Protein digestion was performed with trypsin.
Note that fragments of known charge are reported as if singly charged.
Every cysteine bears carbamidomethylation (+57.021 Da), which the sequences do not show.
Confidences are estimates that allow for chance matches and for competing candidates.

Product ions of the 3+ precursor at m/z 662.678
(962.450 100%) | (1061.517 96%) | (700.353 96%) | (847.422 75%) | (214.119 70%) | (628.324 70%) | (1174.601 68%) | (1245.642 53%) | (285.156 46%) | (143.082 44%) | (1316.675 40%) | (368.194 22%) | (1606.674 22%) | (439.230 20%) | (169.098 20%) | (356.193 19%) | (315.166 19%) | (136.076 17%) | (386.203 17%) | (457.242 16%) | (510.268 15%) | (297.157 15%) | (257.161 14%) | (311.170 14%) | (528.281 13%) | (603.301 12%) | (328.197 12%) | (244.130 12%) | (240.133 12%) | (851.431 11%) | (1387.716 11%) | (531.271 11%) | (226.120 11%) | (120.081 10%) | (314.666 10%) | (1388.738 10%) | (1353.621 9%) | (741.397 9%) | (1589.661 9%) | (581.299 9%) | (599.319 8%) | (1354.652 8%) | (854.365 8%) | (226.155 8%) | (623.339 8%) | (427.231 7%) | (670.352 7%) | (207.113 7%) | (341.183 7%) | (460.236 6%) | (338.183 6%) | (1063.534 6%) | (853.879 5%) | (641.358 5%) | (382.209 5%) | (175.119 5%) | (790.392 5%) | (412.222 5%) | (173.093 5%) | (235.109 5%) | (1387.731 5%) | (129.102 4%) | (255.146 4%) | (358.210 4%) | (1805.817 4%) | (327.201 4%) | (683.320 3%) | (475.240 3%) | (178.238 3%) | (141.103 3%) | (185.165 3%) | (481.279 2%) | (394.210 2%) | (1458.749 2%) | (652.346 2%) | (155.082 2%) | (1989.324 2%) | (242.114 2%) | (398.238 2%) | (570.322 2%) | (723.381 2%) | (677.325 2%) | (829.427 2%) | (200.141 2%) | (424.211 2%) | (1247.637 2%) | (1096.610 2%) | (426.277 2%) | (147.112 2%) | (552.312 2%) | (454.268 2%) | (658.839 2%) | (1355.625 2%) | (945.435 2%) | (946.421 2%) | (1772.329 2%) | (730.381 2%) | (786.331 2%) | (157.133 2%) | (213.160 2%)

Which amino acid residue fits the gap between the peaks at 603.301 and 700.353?
The peaks are 97.052 apart, matching proline (P) with residue mass 97.053.

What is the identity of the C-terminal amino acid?
It is arginine (R).

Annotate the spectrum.
120.081: imm(F), 136.076: imm(Y), 143.082: b2, 155.082: internal-PG, 173.093: internal-AT, 175.119: y1, 185.165: internal-LV-CO, 213.160: internal-LV, 214.119: b3, 226.120: internal-PGA, 244.130: internal-AAT, 257.161: a4, 285.156: b4, 315.166: internal-AAAT, 327.201: internal-AAAL, 328.197: a5, 338.183: y2, 356.193: b5, 424.211: y7++, 427.231: b6, 475.240: y3, 510.268: b7-H2O, 528.281: b7, 599.319: b8, 603.301: y5, 652.346: b9-H2O, 658.839: y12++, 670.352: b9, 700.353: y6, 723.381: b10-H2O, 741.397: b10, 847.422: y7, 962.450: y8, 1061.517: y9, 1174.601: y10, 1245.642: y11, 1316.675: y12, 1387.716: y13, 1458.749: y14

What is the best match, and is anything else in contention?
AAAAAATAAAALVDFPGAHYR
Estimated probability: 99%
Lower-ranked matches: nothing close

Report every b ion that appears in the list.
b2, b3, b4, b5, b6, b7, b8, b9 and b10.

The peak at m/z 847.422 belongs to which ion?
Peak m/z 847.422 -> y7: the last 7 residues (FPGAHYR), charge 1+.